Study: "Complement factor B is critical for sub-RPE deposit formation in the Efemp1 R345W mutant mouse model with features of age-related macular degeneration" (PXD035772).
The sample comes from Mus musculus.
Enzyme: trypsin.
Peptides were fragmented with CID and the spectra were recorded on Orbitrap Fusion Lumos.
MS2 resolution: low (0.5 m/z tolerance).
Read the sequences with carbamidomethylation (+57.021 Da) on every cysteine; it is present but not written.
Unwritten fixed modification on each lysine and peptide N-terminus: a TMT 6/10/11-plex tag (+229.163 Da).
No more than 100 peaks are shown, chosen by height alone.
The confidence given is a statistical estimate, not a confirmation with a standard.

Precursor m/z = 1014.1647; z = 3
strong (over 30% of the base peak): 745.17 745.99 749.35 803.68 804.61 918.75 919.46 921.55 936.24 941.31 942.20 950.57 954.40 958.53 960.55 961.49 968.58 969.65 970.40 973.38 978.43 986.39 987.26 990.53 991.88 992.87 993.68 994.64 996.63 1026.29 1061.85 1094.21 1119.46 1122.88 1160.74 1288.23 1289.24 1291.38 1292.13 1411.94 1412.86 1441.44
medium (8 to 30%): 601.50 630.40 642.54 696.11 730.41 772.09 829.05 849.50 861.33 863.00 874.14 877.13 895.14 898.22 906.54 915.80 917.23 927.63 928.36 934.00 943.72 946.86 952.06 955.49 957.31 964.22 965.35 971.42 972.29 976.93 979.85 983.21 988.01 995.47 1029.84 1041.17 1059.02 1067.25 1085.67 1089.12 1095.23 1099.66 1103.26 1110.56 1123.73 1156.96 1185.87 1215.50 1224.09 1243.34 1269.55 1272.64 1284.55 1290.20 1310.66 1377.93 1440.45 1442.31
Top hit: QFHSQIESTGM[Oxidation]NFQGLAN[Deamidated]GQQDK, probability 0.95
Modified residues: oxidation on M11 and deamidation on N18; Elemental formula: C124[13C]8H204N34[15N]2O44S; Calculated mass: 3039.4762 Da; Backbone bonds with an ion: 9 of 22; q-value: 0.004; Protein match: Isoform 3 of Titin (Ttn, A2ASS6-3); Location: 4524-4546; Observed mass: 3039.472 Da
Peak annotations:
642.54	b3
730.41	y4-NH3
803.68	b12++
877.13	b13++
919.46	y6
941.31	b14++
969.65	b15++
990.53	y7
1026.29	b16++
1061.85	b17++
1099.66	b7
1119.46	b18++
1160.74	y9
1269.55	b9-H2O